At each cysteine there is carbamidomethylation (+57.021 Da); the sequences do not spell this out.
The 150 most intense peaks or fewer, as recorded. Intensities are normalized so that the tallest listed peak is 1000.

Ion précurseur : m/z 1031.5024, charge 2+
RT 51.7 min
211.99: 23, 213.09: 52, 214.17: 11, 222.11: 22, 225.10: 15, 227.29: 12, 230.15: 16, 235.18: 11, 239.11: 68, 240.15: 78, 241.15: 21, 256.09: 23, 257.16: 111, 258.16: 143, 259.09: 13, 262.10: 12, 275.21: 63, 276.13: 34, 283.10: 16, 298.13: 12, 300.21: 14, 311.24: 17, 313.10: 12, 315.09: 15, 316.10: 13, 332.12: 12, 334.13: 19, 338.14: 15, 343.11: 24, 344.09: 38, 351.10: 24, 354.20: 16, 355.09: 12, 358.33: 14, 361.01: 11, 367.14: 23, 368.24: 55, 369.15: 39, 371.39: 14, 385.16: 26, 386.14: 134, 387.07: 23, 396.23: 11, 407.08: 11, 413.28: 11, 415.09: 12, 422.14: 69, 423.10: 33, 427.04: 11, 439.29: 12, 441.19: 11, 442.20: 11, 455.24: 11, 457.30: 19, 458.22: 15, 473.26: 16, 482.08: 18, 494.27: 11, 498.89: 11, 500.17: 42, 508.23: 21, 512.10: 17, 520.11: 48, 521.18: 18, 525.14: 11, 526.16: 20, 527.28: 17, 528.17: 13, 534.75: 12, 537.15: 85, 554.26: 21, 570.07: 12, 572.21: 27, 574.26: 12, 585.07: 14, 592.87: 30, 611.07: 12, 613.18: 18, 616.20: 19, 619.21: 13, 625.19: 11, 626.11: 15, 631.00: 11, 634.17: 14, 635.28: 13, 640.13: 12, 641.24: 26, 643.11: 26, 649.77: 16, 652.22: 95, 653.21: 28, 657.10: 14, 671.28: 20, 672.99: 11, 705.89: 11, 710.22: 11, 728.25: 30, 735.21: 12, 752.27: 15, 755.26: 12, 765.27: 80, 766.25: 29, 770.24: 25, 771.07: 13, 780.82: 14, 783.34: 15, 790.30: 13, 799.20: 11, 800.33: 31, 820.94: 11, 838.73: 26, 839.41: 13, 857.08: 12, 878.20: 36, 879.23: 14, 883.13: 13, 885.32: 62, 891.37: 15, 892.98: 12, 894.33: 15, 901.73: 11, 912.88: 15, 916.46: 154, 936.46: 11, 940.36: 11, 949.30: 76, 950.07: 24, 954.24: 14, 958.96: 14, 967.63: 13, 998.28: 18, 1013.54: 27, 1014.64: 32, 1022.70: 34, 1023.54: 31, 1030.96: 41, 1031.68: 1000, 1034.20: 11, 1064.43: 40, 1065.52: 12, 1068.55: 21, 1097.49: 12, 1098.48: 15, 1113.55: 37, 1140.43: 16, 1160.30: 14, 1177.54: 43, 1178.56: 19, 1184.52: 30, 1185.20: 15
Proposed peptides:
1) KQEPASEDLDALLDDFQK (confident, 99%)
Mods: none; Formula: C89H140N22O34; Theoretical neutral mass: 2060.9902 Da; From protein: Adapter protein MecA 1 (mecA, P37958); Organism: Bacillus subtilis; Observed mass: 2060.990 Da
Annotated peaks:
386.14 → b3
257.16 → b2
652.22 → y5
537.15 → y4
765.27 → y6
240.15 → b2-17
949.30 → y8
422.14 → y3
239.11 → b2-18
275.21 → y2
885.32 → b8
1177.54 → y10
1064.43 → y9
1022.70 → precursor-18(2+)
1184.52 → b11
766.25 → y6+i
653.21 → y5+i
641.24 → b6
770.24 → b7
387.07 → b3+i
554.26 → b5
1178.56 → y10+i
752.27 → b7-18
634.17 → y5-18
771.07 → b7+i
1065.52 → y9+i
455.24 → a4

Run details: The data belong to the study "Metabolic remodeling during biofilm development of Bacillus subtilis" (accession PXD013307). The material is from Bacillus subtilis subsp. subtilis NCIB 3610 = ATCC 6051 = DSM 10. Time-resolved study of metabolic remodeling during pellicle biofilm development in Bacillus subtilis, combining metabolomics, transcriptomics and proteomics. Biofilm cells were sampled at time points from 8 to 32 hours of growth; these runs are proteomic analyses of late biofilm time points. Sample conditions: strain: NCIB 3610; material: pellicle biofilm cells; time: 32 h. Peptides were produced with trypsin as the protease. Fragmentation | HCD. Fragment tolerance: 0.5 m/z.